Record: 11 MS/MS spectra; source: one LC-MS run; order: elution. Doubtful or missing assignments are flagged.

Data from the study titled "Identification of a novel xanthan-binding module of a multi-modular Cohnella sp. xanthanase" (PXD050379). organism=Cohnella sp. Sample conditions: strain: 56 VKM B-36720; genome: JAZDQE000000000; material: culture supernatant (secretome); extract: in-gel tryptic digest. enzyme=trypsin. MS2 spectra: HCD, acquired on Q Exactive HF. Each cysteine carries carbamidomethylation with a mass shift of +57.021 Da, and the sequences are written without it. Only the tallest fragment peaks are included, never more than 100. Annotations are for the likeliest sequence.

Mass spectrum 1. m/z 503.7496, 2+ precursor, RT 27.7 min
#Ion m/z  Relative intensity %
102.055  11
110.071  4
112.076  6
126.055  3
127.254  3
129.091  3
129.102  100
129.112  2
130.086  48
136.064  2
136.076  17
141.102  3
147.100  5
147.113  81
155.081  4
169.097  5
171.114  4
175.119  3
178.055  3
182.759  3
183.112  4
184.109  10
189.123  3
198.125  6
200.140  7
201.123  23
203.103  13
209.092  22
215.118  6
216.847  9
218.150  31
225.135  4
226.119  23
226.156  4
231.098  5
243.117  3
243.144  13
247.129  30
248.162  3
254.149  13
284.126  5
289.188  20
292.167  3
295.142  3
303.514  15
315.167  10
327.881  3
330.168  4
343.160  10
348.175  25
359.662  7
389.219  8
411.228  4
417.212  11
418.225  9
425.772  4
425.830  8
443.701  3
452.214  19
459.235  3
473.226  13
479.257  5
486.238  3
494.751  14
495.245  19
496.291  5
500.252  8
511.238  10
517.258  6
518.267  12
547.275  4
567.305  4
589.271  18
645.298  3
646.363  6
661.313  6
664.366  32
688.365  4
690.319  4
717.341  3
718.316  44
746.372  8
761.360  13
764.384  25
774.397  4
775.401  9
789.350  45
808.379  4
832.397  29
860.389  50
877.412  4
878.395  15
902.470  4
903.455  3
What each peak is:
102.055: Imm-E
129.102: y1-H2O
129.112: Imm-R
130.086: y1-NH3
147.113: y1
200.140: y2-H2O
201.123: y2-NH3
218.150: y2
289.188: y3
295.142: b4 2+
359.662: b5 2+
418.225: y4
494.751: precursor-H2O 2+
495.245: precursor-NH3 2+
547.275: y5
589.271: b4
661.313: y6
690.319: a5
718.316: b5
761.360: a6
789.350: b6
808.379: y7
832.397: a7
860.389: b7
Possible identities:
* [+42.0106]-RFNEEAAK (very likely, 85%)
Calculated mass: 1005.4880 Da; Intensity explained: 51%; Cleavages seen: 7 of 7; Precursor neutral mass: 1005.485 Da

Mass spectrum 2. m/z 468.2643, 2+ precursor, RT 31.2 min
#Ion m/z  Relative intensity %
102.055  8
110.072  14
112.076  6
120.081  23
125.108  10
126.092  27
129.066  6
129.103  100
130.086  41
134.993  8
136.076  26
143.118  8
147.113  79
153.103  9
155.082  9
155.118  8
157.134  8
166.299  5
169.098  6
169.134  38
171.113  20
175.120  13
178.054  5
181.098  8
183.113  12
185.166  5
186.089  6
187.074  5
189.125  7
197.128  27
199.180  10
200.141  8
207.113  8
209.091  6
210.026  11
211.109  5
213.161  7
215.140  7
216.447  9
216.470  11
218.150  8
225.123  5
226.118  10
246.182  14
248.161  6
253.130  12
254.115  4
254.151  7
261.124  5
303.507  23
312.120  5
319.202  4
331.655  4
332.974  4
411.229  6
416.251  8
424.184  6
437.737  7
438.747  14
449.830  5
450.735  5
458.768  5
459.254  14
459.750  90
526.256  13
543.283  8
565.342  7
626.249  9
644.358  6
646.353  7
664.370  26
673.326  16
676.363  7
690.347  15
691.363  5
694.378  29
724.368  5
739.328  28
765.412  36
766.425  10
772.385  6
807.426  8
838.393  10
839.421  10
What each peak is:
102.055: Imm-E
120.081: Imm-F
129.103: y1-H2O
130.086: y1-NH3
143.118: a1
147.113: y1
171.113: b1
225.123: b2-NH3
246.182: y2
459.750: precursor-NH3 2+
526.256: b5-NH3
543.283: b5
673.326: b6-NH3
676.363: y6-H2O
690.347: b6
694.378: y6
765.412: y7
772.385: b7-NH3
Possible identities:
* [+42.0106]-KAETAFVK (very likely, 90%)
Calculated mass: 934.5124 Da; Intensity explained: 45%; Cleavages seen: 5 of 7; Precursor neutral mass: 934.514 Da

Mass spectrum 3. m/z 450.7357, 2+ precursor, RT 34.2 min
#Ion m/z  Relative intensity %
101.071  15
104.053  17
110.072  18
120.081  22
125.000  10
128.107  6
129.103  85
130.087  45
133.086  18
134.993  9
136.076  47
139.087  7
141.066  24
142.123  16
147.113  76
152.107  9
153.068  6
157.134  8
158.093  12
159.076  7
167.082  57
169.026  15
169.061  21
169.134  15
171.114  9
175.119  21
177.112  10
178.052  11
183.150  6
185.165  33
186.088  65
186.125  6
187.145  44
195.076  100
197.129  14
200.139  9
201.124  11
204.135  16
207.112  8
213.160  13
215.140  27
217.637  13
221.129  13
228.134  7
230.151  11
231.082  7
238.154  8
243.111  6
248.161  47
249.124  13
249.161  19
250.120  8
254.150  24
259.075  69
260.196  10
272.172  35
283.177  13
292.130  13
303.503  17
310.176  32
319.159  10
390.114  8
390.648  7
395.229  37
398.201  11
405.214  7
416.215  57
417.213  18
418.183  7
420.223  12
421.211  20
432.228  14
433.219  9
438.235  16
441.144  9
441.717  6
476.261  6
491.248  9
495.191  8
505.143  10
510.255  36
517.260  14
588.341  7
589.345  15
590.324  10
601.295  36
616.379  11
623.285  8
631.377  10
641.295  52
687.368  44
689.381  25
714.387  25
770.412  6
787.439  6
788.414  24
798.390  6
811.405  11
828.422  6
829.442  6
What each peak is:
101.071: Imm-Q
129.103: y1-H2O
130.087: y1-NH3
136.076: Imm-Y
147.113: y1
158.093: a2
169.061: b2-NH3
186.088: b2
310.176: y2
405.214: int. IYQ
420.223: y3-H2O
421.211: y3-NH3
438.235: y3
441.717: precursor-NH3 2+
601.295: y4
714.387: y5
811.405: y6-NH3
828.422: y6
Possible identities:
* ANIYQYK picked at isotope +1 (near certain, 99%)
Calculated mass: 898.4549 Da; Intensity explained: 27%; Cleavages seen: 6 of 6; Precursor neutral mass: 899.457 Da (M+1 peak)

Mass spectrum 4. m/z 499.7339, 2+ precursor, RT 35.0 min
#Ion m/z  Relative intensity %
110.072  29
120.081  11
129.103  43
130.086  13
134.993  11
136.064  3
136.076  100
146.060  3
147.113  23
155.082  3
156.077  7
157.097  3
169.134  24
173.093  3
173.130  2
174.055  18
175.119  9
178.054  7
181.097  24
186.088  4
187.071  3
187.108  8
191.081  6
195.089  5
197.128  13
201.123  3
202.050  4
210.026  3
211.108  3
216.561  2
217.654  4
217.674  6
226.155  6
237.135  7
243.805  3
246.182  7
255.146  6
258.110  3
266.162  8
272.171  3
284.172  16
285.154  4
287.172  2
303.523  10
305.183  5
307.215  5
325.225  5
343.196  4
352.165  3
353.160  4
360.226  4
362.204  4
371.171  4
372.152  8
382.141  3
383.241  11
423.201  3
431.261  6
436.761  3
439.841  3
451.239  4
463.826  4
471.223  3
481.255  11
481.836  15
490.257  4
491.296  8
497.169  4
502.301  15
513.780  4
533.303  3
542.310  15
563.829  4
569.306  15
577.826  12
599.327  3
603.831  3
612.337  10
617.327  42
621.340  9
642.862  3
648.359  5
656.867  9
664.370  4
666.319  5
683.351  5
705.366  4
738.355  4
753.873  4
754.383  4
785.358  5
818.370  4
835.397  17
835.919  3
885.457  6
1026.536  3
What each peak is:
129.103: y1-H2O
130.086: y1-NH3
136.076: Imm-Y
147.113: y1
246.182: y2
258.110: int. DAA
343.196: y3-NH3
360.226: y3
372.152: int. DAAN
382.141: b2
431.261: y4
497.169: b3
502.301: y5
617.327: y6
818.370: y7-NH3
835.397: y7
Possible identities:
* YW[+31.9898]DAANVK (very likely, 90%)
Calculated mass: 997.4505 Da; Intensity explained: 36%; Cleavages seen: 7 of 7; Precursor neutral mass: 997.453 Da

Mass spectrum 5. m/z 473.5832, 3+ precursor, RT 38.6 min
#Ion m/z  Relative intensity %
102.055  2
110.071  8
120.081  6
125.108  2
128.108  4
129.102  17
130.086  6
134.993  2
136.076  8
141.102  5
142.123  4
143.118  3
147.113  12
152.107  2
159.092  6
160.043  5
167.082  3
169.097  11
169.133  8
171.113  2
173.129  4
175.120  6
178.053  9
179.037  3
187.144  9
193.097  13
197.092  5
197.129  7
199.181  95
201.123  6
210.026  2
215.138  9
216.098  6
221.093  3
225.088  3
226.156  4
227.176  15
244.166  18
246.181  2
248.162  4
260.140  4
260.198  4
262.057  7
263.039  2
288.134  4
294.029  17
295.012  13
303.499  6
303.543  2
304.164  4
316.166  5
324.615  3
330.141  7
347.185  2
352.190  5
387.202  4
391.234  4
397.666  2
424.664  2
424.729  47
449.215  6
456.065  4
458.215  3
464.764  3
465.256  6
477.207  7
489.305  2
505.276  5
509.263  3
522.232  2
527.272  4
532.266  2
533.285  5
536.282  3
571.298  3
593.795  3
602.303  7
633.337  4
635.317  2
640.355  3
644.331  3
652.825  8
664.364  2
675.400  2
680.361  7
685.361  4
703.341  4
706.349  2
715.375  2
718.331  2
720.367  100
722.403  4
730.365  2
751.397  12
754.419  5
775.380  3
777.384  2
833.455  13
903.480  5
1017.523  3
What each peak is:
102.055: Imm-E
129.102: y1-H2O
130.086: y1-NH3
147.113: y1
159.092: Imm-W
187.144: a2
197.129: b2-H2O
215.138: b2
260.198: y2
509.263: y8 2+
593.795: y9-NH3 2+
602.303: y9 2+
652.825: y10 2+
775.380: y6
903.480: y7
1017.523: y8
Possible identities:
* LTWNKEEQELK picked at isotope +1 (very likely, 90%)
Calculated mass: 1416.7249 Da; Intensity explained: 14%; Cleavages seen: 7 of 10; Precursor neutral mass: 1417.728 Da (M+1 peak)

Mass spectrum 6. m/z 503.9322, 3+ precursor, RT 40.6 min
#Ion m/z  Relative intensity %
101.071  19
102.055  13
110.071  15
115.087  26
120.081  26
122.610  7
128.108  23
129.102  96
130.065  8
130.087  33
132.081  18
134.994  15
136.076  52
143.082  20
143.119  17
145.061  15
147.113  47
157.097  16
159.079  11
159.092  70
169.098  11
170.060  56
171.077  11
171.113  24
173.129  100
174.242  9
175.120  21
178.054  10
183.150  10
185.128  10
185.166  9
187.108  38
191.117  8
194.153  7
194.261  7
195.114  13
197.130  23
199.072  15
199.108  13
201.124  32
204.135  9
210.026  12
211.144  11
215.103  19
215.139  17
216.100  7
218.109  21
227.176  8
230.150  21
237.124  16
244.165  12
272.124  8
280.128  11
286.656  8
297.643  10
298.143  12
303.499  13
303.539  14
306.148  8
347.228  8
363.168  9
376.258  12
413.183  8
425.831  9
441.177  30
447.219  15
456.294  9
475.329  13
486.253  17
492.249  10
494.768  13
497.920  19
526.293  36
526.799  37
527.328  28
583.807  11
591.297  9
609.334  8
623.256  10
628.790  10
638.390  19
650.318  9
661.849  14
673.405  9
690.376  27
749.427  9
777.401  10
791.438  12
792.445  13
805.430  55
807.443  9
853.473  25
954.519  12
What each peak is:
101.071: Imm-Q
129.102: y1-H2O
130.087: y1-NH3
136.076: Imm-Y
147.113: y1
159.092: Imm-W
272.124: int. GVD
376.258: y3
475.329: y4
492.249: int. QYVT
497.920: precursor-NH3 3+
526.293: y9 2+
526.799: y9 2+ iso1
583.807: y10 2+
638.390: y5
661.849: y12 2+
749.427: y6-NH3
853.473: y7
954.519: y8
Possible identities:
* WGVDPTSQYVTKK picked at isotope +1 (near certain, 99%)
Calculated mass: 1507.7671 Da; Intensity explained: 31%; Cleavages seen: 9 of 12; Precursor neutral mass: 1508.775 Da (M+1 peak)

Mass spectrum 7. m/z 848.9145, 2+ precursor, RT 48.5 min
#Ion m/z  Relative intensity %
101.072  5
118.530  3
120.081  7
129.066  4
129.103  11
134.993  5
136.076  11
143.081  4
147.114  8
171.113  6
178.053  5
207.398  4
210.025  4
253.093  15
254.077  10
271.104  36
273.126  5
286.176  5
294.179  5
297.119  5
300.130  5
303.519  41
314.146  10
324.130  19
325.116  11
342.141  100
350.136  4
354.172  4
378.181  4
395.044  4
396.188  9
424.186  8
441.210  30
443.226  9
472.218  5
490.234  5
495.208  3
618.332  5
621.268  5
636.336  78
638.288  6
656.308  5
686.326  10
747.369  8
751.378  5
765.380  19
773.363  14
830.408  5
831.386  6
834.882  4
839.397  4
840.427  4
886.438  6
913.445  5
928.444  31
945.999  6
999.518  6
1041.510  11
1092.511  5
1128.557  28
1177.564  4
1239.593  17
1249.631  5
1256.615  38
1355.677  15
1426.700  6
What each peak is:
101.072: Imm-Q
120.081: Imm-F
129.066: a1
129.103: y1-H2O
136.076: Imm-Y
147.114: y1
171.113: int. AV
253.093: b2-H2O
254.077: b2-NH3
271.104: b2
294.179: y2
314.146: a3
324.130: b3-H2O
325.116: b3-NH3
342.141: b3
424.186: b4-NH3
441.210: b4
490.234: int. PGSTF
618.332: y6-H2O
636.336: y6
638.288: b6-H2O
656.308: b6
747.369: y7-H2O
751.378: b7-H2O
765.380: y7
928.444: y8
1041.510: y9
1128.557: y10
1239.593: y11-NH3
1256.615: y11
1355.677: y12
1426.700: y13
Possible identities:
* [+42.0106]-NNAVQSIYEPGSTFK (likely, 75%)
Precursor neutral mass: 1695.814 Da

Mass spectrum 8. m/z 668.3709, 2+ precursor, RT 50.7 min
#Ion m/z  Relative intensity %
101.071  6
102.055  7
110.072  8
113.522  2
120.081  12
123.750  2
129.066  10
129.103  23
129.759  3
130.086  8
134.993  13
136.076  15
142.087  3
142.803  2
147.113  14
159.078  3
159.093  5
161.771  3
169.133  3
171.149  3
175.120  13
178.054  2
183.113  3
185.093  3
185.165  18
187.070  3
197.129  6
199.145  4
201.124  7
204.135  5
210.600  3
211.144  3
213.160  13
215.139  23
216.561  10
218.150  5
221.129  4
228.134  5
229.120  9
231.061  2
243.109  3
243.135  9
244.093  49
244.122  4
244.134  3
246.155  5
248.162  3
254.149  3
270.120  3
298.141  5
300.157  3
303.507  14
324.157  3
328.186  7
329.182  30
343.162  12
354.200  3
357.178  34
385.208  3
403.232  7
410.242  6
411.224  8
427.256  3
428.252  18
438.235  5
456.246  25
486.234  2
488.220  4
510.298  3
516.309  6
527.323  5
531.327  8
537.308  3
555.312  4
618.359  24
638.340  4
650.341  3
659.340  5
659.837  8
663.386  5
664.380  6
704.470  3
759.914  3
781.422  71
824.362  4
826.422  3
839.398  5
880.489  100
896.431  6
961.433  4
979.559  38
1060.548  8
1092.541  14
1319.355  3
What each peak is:
101.071: a2
129.066: b2
136.076: Imm-Y
159.078: int. AN[+0.9840]-CO
171.149: int. VV-CO
175.120: y1
185.165: int. LV-CO
187.070: int. AN[+0.9840]
199.145: int. VV
201.124: int. N[+0.9840]L-CO
213.160: int. LV
229.120: int. N[+0.9840]L
244.093: b3
246.155: y2
300.157: int. AN[+0.9840]L
328.186: int. N[+0.9840]LV
329.182: a4
357.178: b4
427.256: int. N[+0.9840]LVV
428.252: a5
438.235: b5-H2O
456.246: b5
527.323: a6
531.327: y5
537.308: b6-H2O
555.312: b6
618.359: y6
781.422: y7
880.489: y8
979.559: y9
Possible identities:
* GAN[+0.9840]LVVYSTALAR (near certain, 99%)
Calculated mass: 1334.7194 Da; Intensity explained: 59%; Cleavages seen: 9 of 12; Precursor neutral mass: 1334.727 Da

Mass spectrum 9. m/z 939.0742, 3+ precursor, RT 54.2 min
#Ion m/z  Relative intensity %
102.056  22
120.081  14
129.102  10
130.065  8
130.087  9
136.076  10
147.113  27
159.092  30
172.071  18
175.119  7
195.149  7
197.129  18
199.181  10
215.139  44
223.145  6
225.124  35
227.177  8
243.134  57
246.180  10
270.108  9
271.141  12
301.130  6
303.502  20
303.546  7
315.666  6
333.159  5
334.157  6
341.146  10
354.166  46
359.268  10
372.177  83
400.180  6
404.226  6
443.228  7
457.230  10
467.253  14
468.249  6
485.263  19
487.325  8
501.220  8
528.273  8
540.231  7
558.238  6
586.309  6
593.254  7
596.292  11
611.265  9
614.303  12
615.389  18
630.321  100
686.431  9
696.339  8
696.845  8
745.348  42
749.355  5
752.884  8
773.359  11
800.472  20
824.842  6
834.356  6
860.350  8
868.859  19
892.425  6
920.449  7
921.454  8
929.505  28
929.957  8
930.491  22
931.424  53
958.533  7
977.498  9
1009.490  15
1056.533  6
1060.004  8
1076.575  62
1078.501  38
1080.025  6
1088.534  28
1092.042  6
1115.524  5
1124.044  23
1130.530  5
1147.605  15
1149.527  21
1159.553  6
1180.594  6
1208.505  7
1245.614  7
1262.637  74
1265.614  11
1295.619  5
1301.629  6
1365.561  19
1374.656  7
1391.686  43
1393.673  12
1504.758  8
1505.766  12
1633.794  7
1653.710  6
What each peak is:
102.056: Imm-E
120.081: Imm-F
159.092: Imm-W
172.071: b2
175.119: y1
271.141: b3
315.666: y6 2+
400.180: b4
404.226: y4
630.321: y6
745.348: y7
824.842: b15-NH3 2+
860.350: b16-NH3 2+
868.859: b16 2+
931.424: y8
1078.501: y9
1149.527: y10
1365.561: b13
Possible identities:
* GNVEEPEHDGTAEWNAFWDPEGTAR picked at isotope +1 (very likely, 90%)
Calculated mass: 2813.1954 Da; Intensity explained: 26%; Cleavages seen: 11 of 24; Precursor neutral mass: 2814.201 Da (M+1 peak)

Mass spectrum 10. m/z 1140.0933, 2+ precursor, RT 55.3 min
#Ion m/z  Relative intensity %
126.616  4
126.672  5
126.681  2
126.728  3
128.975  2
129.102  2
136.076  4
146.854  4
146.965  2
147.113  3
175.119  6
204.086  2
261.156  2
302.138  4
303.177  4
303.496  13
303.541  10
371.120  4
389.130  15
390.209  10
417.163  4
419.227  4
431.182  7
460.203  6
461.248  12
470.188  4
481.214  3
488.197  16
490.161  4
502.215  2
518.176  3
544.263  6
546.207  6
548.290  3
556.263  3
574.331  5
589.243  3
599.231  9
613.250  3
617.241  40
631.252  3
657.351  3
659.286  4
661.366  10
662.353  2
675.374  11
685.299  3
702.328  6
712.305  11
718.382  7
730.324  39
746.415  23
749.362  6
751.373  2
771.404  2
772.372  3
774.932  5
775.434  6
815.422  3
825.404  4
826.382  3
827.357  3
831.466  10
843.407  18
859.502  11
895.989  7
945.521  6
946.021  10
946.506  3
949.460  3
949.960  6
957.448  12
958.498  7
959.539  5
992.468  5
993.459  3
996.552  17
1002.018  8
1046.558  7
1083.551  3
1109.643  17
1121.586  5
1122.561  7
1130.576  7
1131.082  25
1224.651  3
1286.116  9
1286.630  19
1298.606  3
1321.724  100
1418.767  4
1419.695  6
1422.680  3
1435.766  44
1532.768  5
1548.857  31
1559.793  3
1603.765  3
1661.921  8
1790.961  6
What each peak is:
175.119: y1
303.177: y3
371.120: b4-H2O
389.130: b4
390.209: y4
417.163: int. DSDV
460.203: a5
461.248: y5
470.188: b5-H2O
488.197: b5
574.331: y6
589.243: a6
599.231: b6-H2O
617.241: b6
661.366: y13 2+
675.374: y7
702.328: a7
712.305: b7-H2O
718.382: y14 2+
730.324: b7
746.415: y8
774.932: y15 2+
775.434: y15 2+ iso1
825.404: b8-H2O
831.466: y16 2+
843.407: b8
859.502: y9
895.989: y17 2+
945.521: y18 2+
946.021: y18 2+ iso1
957.448: b9
996.552: y10
1046.558: y20 2+
1109.643: y11
1130.576: precursor-H2O 2+
1131.082: precursor-NH3 2+
1224.651: y12
1321.724: y13
1418.767: y14-NH3
1419.695: b13
1435.766: y14
1532.768: b14
1548.857: y15
1603.765: b15
1661.921: y16
1790.961: y17
Possible identities:
* ADSDVEILNPDLHIATLASGAR picked at isotope +1 (near certain, 99%)
Calculated mass: 2277.1601 Da; Intensity explained: 72%; Cleavages seen: 18 of 21; Precursor neutral mass: 2278.172 Da (M+1 peak)

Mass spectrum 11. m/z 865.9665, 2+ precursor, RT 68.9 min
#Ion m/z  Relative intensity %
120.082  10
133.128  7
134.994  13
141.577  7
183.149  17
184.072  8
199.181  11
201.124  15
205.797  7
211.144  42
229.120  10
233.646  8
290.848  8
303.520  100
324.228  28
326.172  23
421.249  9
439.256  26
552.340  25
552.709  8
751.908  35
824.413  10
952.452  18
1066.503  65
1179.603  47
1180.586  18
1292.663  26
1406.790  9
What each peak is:
120.082: Imm-F
183.149: int. LP-CO
201.124: a2
211.144: int. LP
229.120: b2
324.228: int. LPL
326.172: b3
421.249: y3
439.256: b4
552.340: b5
751.908: y12 2+
824.413: y6
952.452: y7
1066.503: y8
1179.603: y9
1292.663: y10
Possible identities:
* DLPLLINQW[+31.9898]ANVFR (likely, 80%)
Precursor neutral mass: 1729.918 Da